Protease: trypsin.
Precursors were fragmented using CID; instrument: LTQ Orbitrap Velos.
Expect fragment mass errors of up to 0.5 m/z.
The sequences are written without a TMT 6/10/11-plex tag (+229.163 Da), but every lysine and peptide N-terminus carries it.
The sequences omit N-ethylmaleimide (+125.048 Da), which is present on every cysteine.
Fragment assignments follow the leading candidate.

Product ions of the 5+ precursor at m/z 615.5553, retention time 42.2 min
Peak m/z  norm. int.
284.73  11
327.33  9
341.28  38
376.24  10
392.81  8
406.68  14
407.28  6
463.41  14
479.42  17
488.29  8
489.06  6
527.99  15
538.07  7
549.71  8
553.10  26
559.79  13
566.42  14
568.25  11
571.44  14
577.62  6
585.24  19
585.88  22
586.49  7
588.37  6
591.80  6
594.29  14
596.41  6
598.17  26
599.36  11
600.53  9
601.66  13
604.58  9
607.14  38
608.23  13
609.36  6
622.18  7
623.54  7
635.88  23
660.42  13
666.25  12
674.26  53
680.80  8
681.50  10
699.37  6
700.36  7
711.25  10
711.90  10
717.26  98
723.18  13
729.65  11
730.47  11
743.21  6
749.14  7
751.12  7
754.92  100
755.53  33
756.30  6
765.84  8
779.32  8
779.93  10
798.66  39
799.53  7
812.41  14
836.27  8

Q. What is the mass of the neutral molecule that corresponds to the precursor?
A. Take the m/z, subtract 1.00728, multiply what remains by 5, and you get 3072.740 Da.

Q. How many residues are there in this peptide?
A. Its length is 18 residues.

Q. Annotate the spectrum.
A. 376.24 = y1 +K, 553.10 = y5++, 674.26 = y11+++, 717.26 = y12+++ +E, 754.92 = y13+++ +L, 798.66 = y14+++ +M, 568.25 = b3 +HSN, 284.73 = b3++, 681.50 = b4 +L, 341.28 = b4++, 812.41 = b5 +M, 406.68 = b5++, 463.41 = b6++ +L, 527.99 = b7++ +E, 585.24 = b8++ +D, 699.37 = b10++ +LD

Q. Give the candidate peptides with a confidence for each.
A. HSNLMLEDLDKSQEEIKK
Estimated probability: 99%
Other candidates: none found

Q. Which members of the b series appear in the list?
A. b3, b4, b5, b6, b7, b8 and b10.

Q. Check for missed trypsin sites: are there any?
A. 2: after K11 and K17.

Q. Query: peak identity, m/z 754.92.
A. mz=754.92; ion=y13+++; description=the last 13 residues (LEDLDKSQEEIKK), charge 3+